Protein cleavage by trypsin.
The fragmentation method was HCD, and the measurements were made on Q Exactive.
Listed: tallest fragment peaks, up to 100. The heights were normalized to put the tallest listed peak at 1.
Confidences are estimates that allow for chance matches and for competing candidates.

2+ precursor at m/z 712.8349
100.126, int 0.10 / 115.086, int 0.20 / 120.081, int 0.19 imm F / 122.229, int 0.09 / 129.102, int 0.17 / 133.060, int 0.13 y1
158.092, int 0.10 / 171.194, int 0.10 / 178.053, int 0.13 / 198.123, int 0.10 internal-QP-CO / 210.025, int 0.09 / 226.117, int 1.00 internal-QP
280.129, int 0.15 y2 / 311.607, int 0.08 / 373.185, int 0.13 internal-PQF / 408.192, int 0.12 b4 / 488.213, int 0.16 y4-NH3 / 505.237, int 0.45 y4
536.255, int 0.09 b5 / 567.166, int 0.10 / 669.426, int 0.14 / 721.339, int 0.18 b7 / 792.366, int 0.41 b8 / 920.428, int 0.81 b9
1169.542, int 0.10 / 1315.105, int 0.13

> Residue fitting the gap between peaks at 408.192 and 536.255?
Spacing 128.063 -> glutamine (Q), residue mass 128.059.

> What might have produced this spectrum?
AQAHQANAQPQFN
Est. probability: 99%
Other contenders: none close

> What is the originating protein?
Endoplasmin homolog (grp94, Q9NKX1, Dictyostelium discoideum), residues 644 to 656.